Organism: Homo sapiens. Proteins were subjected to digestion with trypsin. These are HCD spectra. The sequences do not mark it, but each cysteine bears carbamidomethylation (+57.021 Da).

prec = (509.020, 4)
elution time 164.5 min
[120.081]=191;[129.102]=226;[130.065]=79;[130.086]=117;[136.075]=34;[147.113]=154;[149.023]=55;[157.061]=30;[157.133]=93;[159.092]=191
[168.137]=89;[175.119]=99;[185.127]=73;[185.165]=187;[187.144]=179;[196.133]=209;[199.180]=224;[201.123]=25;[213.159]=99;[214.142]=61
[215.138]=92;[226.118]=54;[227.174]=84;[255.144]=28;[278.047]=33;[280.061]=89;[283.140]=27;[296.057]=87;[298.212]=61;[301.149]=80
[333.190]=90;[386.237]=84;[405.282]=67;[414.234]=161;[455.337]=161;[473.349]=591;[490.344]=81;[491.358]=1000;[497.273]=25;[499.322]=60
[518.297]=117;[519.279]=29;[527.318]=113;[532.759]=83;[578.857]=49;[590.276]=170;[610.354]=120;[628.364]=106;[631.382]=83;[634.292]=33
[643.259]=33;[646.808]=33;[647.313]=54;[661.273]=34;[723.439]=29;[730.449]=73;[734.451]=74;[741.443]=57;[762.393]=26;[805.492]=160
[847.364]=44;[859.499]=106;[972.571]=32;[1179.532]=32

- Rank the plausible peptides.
  1. KGDILTLLN(+0.98)STNKDWWK (good)

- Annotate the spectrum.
  y1-H2O: 129.102
imm W: 159.092
y9²⁺: 590.276
b4: 414.234
y1: 147.113
b6-H2O: 610.354
y1-NH3: 130.086
b5: 527.318
b6: 628.364
y2: 333.190
a4: 386.237
y8²⁺: 532.759
b3: 301.149
a5: 499.322
b7: 741.443
y10²⁺: 646.808
y4: 634.292
y9: 1179.532
b7-H2O: 723.439
y3: 519.279
b3-H2O: 283.140
y5: 762.393

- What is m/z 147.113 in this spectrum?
  m/z 147.113 is labelled y1, which refers to the last residue (K), charge 1+.

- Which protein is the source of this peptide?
  Spectrin alpha chain, non-erythrocytic 1 (SPTAN1, Q13813), residues 990 to 1006.